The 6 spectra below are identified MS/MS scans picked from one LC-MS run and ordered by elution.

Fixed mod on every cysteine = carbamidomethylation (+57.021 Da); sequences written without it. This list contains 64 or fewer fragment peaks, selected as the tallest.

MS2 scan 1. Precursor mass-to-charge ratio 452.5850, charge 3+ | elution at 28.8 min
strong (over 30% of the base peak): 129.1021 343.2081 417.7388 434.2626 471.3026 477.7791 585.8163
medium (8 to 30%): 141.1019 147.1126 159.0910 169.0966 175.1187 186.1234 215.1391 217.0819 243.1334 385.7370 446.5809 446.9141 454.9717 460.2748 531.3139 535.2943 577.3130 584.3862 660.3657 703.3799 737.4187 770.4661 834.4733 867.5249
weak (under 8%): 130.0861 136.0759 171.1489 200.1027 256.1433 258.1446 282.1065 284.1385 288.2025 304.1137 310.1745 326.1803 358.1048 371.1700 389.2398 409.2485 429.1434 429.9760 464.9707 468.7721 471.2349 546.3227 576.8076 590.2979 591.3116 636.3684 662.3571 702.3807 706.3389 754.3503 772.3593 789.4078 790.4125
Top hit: GKTDSPWIKPAR [firm, 99%]
Mods: none; Error: -1.9 ppm; Explained intensity: 53%; Residues the ladder does not order: G1-K2, P10-A11
Fragment assignments: y1 at 175.1187, y3 at 343.2081, y4 at 471.3026, y5 at 584.3862, y6 at 770.4661, y6++ at 385.7370, y7 at 867.5249, y7++ at 434.2626, y8++ at 477.7791, y9++ at 535.2943, y10++ at 585.8163, b2 at 186.1234, b7 at 772.3593, y3-NH3 at 326.1803, y8-H2O++ at 468.7721, y10-H2O++ at 576.8076, b2-NH3 at 169.0966, b7-H2O at 754.3503, precursor-H2O+++ at 446.5809, precursor-NH3+++ at 446.9141, int(TD) at 217.0819, int(PW-CO) at 256.1433, int(PW) at 284.1385, int(TDS) at 304.1137, int(SPW) at 371.1700, W immonium at 159.0910, y10-H2O++ isotope at 577.3130

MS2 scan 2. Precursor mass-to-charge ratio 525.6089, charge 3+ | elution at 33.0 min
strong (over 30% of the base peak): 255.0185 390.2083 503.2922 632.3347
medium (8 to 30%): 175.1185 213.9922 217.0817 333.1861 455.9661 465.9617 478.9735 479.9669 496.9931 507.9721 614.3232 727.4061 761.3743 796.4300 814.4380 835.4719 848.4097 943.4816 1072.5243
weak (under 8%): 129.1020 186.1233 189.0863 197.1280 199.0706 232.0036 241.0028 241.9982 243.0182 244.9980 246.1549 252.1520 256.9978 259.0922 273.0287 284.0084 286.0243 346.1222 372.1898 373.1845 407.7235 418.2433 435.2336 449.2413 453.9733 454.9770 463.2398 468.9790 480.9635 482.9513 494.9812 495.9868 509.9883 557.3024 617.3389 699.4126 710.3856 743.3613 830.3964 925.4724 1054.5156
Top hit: KLNSGGGLSEELGSAR [firm, 99%]
Mods: none; Error: -0.7 ppm; Explained intensity: 62%; Residues the ladder does not order: K1-G6
Fragment assignments: y1 at 175.1185, y2 at 246.1549, y3 at 333.1861, y4 at 390.2083, y5 at 503.2922, y5++ at 252.1520, y6 at 632.3347, y7 at 761.3743, y8 at 848.4097, b6 at 557.3024, b7 at 614.3232, b8 at 727.4061, b9 at 814.4380, b9++ at 407.7235, b10 at 943.4816, b11 at 1072.5243, y4-NH3 at 373.1845, y7-H2O at 743.3613, y7-H2O++ at 372.1898, y8-H2O at 830.3964, b8-NH3 at 710.3856, b9-H2O at 796.4300, b10-H2O at 925.4724, b10-H2O++ at 463.2398, b11-H2O at 1054.5156, a8 at 699.4126, int(SE-CO) at 189.0863, int(SE-H2O) at 199.0706, int(SE) at 217.0817, int(EE) at 259.0922, int(SEE) at 346.1222

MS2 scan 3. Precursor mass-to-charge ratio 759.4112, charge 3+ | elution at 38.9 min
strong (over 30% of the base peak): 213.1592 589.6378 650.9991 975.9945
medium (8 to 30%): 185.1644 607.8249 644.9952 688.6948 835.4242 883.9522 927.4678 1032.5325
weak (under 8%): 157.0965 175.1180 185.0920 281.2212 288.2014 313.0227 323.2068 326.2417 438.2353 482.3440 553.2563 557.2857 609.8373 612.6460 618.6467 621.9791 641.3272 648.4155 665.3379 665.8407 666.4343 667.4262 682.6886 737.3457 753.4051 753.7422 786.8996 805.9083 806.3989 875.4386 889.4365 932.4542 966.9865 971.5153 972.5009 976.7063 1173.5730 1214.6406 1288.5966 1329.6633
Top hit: VIIPSPPKDDSPQLSEELRR [good, 90%]
Mods: none; Error: -2.4 ppm; Explained intensity: 74%; Residues the ladder does not order: V1-I2, K8-D9, S11-R19
Fragment assignments: y1 at 175.1180, y10 at 1214.6406, y10++ at 607.8249, y11 at 1329.6633, y11++ at 665.3379, y13++ at 786.8996, y14++ at 835.4242, y15++ at 883.9522, y16++ at 927.4678, y17++ at 975.9945, y17+++ at 650.9991, y18++ at 1032.5325, y18+++ at 688.6948, b2 at 213.1592, b3 at 326.2417, y15-NH3++ at 875.4386, y17-H2O++ at 966.9865, a2 at 185.1644, precursor-H2O+++ at 753.4051, int(PS-CO) at 157.0965, int(PS) at 185.0920, int(PPK) at 323.2068, int(PPKD) at 438.2353, int(PPKDD) at 553.2563, y11++ isotope at 665.8407, precursor-H2O+++ isotope at 753.7422

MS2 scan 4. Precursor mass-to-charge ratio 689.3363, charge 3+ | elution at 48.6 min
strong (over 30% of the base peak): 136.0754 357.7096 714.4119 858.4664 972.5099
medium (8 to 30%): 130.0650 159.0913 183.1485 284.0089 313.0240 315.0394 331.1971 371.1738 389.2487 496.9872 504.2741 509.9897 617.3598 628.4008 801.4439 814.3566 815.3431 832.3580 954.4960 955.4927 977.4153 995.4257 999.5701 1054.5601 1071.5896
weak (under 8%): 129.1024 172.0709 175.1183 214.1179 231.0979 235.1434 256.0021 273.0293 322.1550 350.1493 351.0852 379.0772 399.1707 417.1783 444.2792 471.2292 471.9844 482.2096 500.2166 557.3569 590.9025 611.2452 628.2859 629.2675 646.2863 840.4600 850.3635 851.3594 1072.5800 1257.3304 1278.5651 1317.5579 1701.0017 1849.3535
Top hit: QMGVTEWYVNGSPIDTLR [firm, 99%]
Mods: none; Error: -3.3 ppm; Explained intensity: 66%; Residues the ladder does not order: Q1-E6, T16-L17
Fragment assignments: y1 at 175.1183, y3 at 389.2487, y4 at 504.2741, y5 at 617.3598, y6 at 714.4119, y6++ at 357.7096, y7 at 801.4439, y8 at 858.4664, y9 at 972.5099, b6 at 646.2863, b7 at 832.3580, b8 at 995.4257, y8-H2O at 840.4600, y9-H2O at 954.4960, y10-NH3 at 1054.5601, b4-NH3 at 399.1707, b5-NH3 at 500.2166, b7-H2O at 814.3566, b7-NH3 at 815.3431, b8-H2O at 977.4153, int(NG) at 172.0709, int(VN) at 214.1179, int(TE) at 231.0979, int(WY-CO) at 322.1550, int(WY) at 350.1493, int(TEW) at 417.1783, Y immonium at 136.0754, W immonium at 159.0913

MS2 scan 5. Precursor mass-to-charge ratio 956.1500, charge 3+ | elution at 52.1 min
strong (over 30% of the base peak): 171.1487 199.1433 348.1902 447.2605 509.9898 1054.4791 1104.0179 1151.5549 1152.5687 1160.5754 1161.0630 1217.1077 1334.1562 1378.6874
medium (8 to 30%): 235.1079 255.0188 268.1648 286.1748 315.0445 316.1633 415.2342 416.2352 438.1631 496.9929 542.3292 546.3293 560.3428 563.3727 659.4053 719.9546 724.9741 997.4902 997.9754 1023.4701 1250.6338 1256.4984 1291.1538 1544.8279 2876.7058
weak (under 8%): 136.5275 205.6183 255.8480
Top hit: VVSFLLVDENEEIQVTNEEDFIRK picked at isotope +1 [good, 90%]
Mods: none; Explained intensity: 61%; Residues the ladder does not order: D8-I13, T16-D20, F21-K24
Fragment assignments: y4 at 563.3727, y9 at 1151.5549, y10 at 1250.6338, y11 at 1378.6874, y17++ at 1054.4791, y18++ at 1104.0179, y19++ at 1160.5754, y20++ at 1217.1077, y22++ at 1334.1562, b2 at 199.1433, b3 at 286.1748, b5 at 546.3293, b6 at 659.4053, b3-H2O at 268.1648, b4-H2O at 415.2342, a2 at 171.1487, int(SF) at 235.1079, int(SFL) at 348.1902, int(VSFL) at 447.2605

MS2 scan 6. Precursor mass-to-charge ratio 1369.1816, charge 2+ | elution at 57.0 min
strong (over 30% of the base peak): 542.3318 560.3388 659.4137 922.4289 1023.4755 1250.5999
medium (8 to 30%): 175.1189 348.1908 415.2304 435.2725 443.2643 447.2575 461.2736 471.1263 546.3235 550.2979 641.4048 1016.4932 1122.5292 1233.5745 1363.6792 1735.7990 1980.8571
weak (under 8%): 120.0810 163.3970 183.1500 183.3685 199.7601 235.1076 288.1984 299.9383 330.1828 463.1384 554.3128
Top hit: VVSFLLVDENEEIQVTNEEDFIR [firm, 99%]
Mods: none; Error: -0.3 ppm; Explained intensity: 71%; Residues the ladder does not order: V1-L5, V7-E9, N10-E12, N17-E19
Fragment assignments: y1 at 175.1189, y2 at 288.1984, y3 at 435.2725, y4 at 550.2979, y7 at 922.4289, y8 at 1023.4755, y9 at 1122.5292, y10 at 1250.5999, y11 at 1363.6792, y14 at 1735.7990, b5 at 546.3235, b6 at 659.4137, y10-NH3 at 1233.5745, b4-H2O at 415.2304, b6-H2O at 641.4048, int(SF) at 235.1076, int(SFL-H2O) at 330.1828, int(SFL) at 348.1908, int(VSFL) at 447.2575, int(SFLL) at 461.2736, F immonium at 120.0810

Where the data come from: Sample source (organism): Homo sapiens. Digestion of the proteins employed trypsin. The peptide ions were fragmented by HCD.